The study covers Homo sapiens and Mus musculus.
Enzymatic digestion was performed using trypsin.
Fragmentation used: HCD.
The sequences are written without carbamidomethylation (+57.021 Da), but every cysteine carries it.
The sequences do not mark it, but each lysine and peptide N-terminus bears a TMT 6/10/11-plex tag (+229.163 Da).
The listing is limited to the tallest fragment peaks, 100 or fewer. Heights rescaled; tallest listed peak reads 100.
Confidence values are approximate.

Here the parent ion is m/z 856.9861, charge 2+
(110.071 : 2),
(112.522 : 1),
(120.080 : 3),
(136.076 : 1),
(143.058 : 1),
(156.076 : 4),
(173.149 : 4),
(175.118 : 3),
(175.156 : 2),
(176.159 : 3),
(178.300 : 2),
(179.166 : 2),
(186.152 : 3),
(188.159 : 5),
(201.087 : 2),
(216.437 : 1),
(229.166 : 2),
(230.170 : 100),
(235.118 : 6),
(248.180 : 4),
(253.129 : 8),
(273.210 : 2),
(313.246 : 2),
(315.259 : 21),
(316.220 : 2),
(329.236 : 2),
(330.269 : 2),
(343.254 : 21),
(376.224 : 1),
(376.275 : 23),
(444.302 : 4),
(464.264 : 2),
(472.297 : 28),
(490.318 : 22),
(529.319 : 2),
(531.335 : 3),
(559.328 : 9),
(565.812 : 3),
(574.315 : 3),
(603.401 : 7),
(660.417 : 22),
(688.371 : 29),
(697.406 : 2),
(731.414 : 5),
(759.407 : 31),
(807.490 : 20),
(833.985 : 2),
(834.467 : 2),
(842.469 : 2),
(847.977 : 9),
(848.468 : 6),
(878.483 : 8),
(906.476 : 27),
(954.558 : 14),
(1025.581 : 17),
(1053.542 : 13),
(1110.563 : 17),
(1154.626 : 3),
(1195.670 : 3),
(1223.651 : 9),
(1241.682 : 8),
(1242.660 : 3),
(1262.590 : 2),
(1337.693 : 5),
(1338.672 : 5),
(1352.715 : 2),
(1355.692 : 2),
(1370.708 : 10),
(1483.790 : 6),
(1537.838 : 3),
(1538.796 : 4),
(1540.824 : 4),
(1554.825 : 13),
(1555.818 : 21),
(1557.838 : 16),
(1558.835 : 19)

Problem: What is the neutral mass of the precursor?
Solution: It comes to 1711.958 Da, via (m/z − 1.00728) × 2.

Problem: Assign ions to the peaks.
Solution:
* 376.275 = y1 +K
* 490.318 = y2 +N
* 603.401 = y3 +L
* 660.417 = y4 +G
* 807.490 = y5 +F
* 954.558 = y6 +F
* 1154.626 = y8 +EA
* 1241.682 = y9 +S
* 1370.708 = y10 +E
* 343.254 = b1 +I
* 472.297 = b2 +E
* 559.328 = b3 +S
* 688.371 = b4 +E
* 759.407 = b5 +A
* 906.476 = b6 +F
* 1053.542 = b7 +F
* 1110.563 = b8 +G
* 1223.651 = b9 +L
* 1337.693 = b10 +N
* 1352.715 = y10-H2O
* 315.259 = a1
* 444.302 = a2
* 531.335 = a3
* 731.414 = a5
* 878.483 = a6
* 847.977 = precursor-H2O^2+
* 848.468 = precursor-NH3^2+
* 201.087 = int EA
* 120.080 = immonium F
* 230.170 = whole tag

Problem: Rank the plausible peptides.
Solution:
1) IESEAFFGLNK (0.99)

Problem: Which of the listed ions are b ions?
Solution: b1, b2, b3, b4, b5, b6, b7, b8, b9 and b10.